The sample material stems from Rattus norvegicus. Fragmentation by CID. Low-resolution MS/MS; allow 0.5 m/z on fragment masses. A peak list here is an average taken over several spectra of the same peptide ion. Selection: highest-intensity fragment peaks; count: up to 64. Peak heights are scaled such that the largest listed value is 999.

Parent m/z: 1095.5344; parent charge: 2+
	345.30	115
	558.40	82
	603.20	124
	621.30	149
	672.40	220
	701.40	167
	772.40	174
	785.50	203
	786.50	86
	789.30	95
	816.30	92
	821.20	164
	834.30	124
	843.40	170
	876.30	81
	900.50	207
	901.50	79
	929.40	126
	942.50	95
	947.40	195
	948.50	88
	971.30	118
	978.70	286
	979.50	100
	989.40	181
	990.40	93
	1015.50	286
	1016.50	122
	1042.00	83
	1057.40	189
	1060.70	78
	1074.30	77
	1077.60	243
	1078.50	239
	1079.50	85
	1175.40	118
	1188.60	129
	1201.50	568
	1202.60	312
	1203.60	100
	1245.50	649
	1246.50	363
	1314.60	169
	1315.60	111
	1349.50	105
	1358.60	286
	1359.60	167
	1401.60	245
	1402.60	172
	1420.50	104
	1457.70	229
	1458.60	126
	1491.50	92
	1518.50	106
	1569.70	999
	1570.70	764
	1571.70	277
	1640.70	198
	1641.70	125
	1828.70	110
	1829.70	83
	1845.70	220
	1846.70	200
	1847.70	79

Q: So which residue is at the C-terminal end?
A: Residue: arginine (R).

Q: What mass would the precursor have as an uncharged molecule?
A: First m/z − 1.00728, then × 2: 2189.054 Da.

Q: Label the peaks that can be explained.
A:
m/z 345.30: y3 +GLR
m/z 558.40: y5 +NV
m/z 672.40: y6 +N
m/z 900.50: y8 +DI
m/z 1015.50: y9 +D
m/z 1201.50: y10 +W
m/z 1314.60: y11 +L
m/z 1401.60: y12 +S
m/z 701.40: y12++
m/z 1569.70: y14 +PA
m/z 1640.70: y15 +A
m/z 978.70: y17++ +WE
m/z 621.30: b5
m/z 789.30: b7 +PA
m/z 876.30: b8 +S
m/z 989.40: b9 +L
m/z 1175.40: b10 +W
m/z 1518.50: b13 +DDI
m/z 1845.70: b16 +NNV
m/z 603.20: b5-H2O
m/z 971.30: b9-H2O
m/z 1828.70: b16-NH3
m/z 785.50: y7 or y14++
m/z 901.50: y8 isotope
m/z 990.40: b9 isotope
m/z 1016.50: y9 isotope
m/z 1202.60: y10 isotope
m/z 1315.60: y11 isotope
m/z 1402.60: y12 isotope
m/z 1570.70: y14 isotope
m/z 1641.70: y15 isotope
m/z 1829.70: b16-NH3 isotope
m/z 1846.70: b16 isotope

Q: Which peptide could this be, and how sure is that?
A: SFWEAPASLWDDINNVGLR (confidence 99%)